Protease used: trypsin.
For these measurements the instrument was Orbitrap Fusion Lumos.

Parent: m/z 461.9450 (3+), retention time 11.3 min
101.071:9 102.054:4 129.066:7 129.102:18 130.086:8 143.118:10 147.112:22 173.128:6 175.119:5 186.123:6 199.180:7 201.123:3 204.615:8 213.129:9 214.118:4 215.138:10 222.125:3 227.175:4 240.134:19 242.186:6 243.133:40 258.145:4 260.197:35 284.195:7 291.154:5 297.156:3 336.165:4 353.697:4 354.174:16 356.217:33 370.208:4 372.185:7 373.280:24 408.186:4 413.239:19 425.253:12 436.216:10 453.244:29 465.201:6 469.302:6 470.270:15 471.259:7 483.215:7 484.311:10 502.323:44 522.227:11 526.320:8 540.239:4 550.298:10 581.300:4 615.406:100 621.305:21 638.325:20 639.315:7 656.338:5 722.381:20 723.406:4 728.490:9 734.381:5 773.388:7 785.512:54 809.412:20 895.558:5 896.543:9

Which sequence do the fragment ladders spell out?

Precursor m/z 461.9450, charge 3+, neutral mass 1382.813 Da.

y series (read from the C-terminus; start 19.018, water plus a proton):
y1 147.112: +128.094 = K
y2 260.197: +113.085 = L/I
y3 373.280: +113.083 = L/I
y4 502.323: +129.043 = E
y5 615.406: +113.083 = L/I
y6 728.490: +113.084 = L/I
y7 785.512: +57.022 = G
Last y ion to whole peptide (MH+): 598.31 = an open gap

The b ladder begins at 1.007 (a proton) and is read from the N-terminus:
b2 258.145: +257.138 = a gap that may be E + K, or R + T (this step gives no order)
b3 372.185: +114.040 = N
b4 471.259: +99.074 = V
b6 656.338: +185.079 = a gap that may be A + N, or G + Q (this step gives no order)

From b 471.259, y 785.512 and the neutral mass: 128.06 = Q

Sequence with mass gaps: [257.138]NVQGLLELLK. L = Leu or Ile.

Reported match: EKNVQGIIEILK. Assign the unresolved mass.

- EK: calculated 257.138, observed 257.138
Whole peptide: calculated 1382.813 Da, measured 1382.813.

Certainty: 99%
Identified fragments: 615.406 = y5; 785.512 = y7; 502.323 = y4; 243.133 = internal IE; 260.197 = y2; 356.217 = internal IIE; 453.244 = b4-H2O; 373.280 = y3; 147.112 = y1; 638.325 = b6-H2O; 413.239 = internal GIIE; 240.134 = b2-H2O; 129.102 = y1-H2O; 354.174 = b3-H2O; 470.270 = internal KNVQ; 484.311 = y4-H2O; 215.138 = internal IE-CO; 101.071 = imm Q; 728.490 = y6; 896.543 = y8-NH3; 130.086 = y1-NH3; 639.315 = b6-NH3; 372.185 = b3; 199.180 = internal II-CO; 284.195 = internal GII; 471.259 = b4; 242.186 = y2-H2O; 469.302 = internal IIEI; 186.123 = internal NV-CO; 656.338 = b6; 895.558 = y8-H2O; 291.154 = b5-H2O^2+; 581.300 = b5-H2O; 214.118 = internal NV; 258.145 = b2; 102.054 = a1; 227.175 = internal II